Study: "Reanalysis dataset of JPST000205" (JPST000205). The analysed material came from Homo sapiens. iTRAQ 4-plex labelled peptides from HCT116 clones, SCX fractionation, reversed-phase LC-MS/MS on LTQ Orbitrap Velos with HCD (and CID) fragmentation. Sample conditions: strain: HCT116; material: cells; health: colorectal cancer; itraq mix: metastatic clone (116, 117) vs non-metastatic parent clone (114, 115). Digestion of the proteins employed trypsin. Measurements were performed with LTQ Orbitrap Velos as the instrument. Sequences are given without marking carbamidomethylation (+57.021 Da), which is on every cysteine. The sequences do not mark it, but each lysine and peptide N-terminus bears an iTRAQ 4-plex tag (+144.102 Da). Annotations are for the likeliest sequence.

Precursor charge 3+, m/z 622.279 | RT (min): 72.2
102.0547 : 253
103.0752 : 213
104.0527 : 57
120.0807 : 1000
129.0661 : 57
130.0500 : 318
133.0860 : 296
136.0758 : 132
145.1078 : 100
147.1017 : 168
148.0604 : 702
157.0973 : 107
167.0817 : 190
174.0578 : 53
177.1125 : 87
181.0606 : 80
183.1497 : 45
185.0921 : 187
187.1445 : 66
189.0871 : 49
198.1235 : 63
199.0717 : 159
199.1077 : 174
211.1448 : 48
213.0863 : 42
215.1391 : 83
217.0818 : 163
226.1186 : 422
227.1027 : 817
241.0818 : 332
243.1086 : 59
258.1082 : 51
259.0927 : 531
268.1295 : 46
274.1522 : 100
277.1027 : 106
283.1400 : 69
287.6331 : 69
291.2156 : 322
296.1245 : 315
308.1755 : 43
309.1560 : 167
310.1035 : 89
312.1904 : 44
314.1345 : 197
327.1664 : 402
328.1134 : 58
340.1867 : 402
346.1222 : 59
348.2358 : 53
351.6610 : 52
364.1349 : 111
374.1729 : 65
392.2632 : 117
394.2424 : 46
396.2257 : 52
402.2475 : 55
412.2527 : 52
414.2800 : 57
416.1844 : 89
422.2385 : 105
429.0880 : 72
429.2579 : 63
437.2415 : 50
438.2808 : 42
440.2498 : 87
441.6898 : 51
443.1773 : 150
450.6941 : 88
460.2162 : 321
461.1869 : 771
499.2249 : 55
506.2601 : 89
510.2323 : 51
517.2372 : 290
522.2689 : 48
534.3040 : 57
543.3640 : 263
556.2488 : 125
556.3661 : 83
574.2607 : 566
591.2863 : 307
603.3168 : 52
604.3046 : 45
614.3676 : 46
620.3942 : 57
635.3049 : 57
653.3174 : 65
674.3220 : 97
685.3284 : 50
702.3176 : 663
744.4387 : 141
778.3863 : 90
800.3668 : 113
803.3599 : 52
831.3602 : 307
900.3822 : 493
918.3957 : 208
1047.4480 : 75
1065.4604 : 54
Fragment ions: 148.0604 y1 +E; 277.1027 y2 +E; 364.1349 y3 +S; 461.1869 y4 +P; 800.3668 y7 +PEL; 274.1522 b1 +E; 460.2162 b3 +GE; 517.2372 b4 +G; 574.2607 b5 +G; 702.3176 b6 +Q; 831.3602 b7 +E; 918.3957 b8 +S; 1065.4604 b9 +F; 130.0500 y1-H2O; 259.0927 y2-H2O; 346.1222 y3-H2O; 443.1773 y4-H2O; 499.2249 b4-H2O; 556.2488 b5-H2O; 900.3822 b8-H2O; 1047.4480 b9-H2O; 674.3220 a6; 803.3599 a7; 157.0973 int(PS-CO); 167.0817 int(PS-H2O); 183.1497 int(LP-CO); 185.0921 int(PS); 189.0871 int(ES-CO); 199.0717 int(ES-H2O); 199.1077 int(PE-CO); 211.1448 int(LP); 217.0818 int(ES); 227.1027 int(PE); 243.1086 int(GGQ); 258.1082 int(QE); 296.1245 int(PSE-H2O); 314.1345 int(PSE); 340.1867 int(PEL); 374.1729 int(FPE); 437.2415 int(PELP); 653.3174 int(PELPSE); 102.0547 E immonium; 120.0807 F immonium; 145.1078 tag ion
Ranked matches:
  EGEGGQESFPELPSEE (prob. 99%)
Molecular formula: C76[13C]3H117N18[15N]O33
Protein: Protein Niban 1 (NIBAN1, Q9BZQ8)
Precursor neutral mass: 1863.815 Da
Stretches of unproven order: G2-E3, P10-L12